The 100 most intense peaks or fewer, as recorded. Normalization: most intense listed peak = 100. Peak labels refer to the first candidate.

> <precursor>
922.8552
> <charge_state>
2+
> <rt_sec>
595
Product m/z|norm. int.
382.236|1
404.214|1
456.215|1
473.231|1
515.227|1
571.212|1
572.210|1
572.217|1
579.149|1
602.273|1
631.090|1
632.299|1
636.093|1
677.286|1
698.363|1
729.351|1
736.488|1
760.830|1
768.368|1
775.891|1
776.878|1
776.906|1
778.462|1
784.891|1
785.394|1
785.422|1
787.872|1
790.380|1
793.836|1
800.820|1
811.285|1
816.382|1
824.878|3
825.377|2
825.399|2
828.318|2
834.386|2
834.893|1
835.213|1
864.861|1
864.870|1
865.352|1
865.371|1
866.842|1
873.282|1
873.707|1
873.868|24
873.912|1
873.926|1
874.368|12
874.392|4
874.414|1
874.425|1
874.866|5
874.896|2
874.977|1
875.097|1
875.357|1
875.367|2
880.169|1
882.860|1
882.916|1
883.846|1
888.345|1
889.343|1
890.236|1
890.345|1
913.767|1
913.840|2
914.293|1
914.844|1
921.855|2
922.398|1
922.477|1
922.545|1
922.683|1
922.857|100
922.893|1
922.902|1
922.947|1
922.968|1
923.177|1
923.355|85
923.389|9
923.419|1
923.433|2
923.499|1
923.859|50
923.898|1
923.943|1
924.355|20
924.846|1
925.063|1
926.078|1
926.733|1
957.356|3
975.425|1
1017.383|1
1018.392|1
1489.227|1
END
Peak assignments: 404.214 = y3 +QEK; 571.212 = y4 +S[Phospho]; 828.318 = y6 +QE; 957.356 = y7 +E; 888.345 = b6; 1017.383 = b7 +E; 473.231 = y4-98; 602.273 = y5-98; 811.285 = y6-17; 382.236 = b3-98; 677.286 = b5-98; 790.380 = b6-98; 800.820 = b12-98^2; 873.868 = parent-98^2; 913.840 = parent-18^2; 922.857 = parent^2; 572.210 = y4 isotope; 874.368 = parent-98^2 isotope; 889.343 = b6 isotope; 890.345 = b6 2nd isotope; 1018.392 = b7 isotope
ID: RRS[Phospho]QS[Phospho]IEQES[Phospho]QEK
Certainty: 90%
Modifications: phosphorylation on S3, phosphorylation on S5 and phosphorylation on S10
Calculated monoisotopic mass: 1843.6904 Da
Bonds covered: 4 of 12
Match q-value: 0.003
Protein: Pre-mRNA-splicing factor 38B (PRPF38B, Q5VTL8)
Measured neutral mass: 1843.696 Da
Order not shown by the fragments: R1-I6, Q8-E9, Q11-K13

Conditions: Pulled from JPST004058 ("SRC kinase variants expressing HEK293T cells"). The sample was sourced from Homo sapiens. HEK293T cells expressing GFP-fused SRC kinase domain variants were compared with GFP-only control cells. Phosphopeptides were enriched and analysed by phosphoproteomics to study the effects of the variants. The protease here was trypsin.